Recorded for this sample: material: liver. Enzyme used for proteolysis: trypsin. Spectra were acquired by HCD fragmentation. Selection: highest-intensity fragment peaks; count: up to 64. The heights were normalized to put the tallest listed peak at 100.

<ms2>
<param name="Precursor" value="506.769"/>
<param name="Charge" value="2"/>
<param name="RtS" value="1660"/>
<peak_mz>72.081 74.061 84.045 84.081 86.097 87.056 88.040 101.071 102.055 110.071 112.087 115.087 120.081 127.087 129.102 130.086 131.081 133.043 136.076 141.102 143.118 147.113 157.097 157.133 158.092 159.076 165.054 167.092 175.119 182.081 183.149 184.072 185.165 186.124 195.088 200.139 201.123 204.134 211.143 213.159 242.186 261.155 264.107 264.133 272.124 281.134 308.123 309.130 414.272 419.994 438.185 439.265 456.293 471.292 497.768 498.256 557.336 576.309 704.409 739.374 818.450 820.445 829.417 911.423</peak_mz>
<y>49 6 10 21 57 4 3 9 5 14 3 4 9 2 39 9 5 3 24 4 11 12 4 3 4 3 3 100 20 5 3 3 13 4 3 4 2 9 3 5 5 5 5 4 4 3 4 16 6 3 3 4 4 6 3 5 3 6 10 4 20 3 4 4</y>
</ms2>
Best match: (cam)-HNFTPLAR, probability 0.75; else H(cam)NFTPLAR, probability 0.15
Precursor neutral mass: 1011.523 Da
Identified fragments, taking the likeliest candidate: 175.119 is y1; 456.293 is y4; 557.336 is y5; 704.409 is y6; 818.450 is y7; 195.088 is b1; 309.130 is b2; 158.092 is y1-NH3; 439.265 is y4-NH3; 438.185 is b3-H2O; 167.092 is a1; 281.134 is a2; 497.768 is parent-H2O++; 498.256 is parent-NH3++; 183.149 is internal-PL-CO; 211.143 is internal-PL; 74.061 is imm(T); 86.097 is imm(L/I); 87.056 is imm(N); 110.071 is imm(H); 112.087 is imm(R-NH3); 120.081 is imm(F)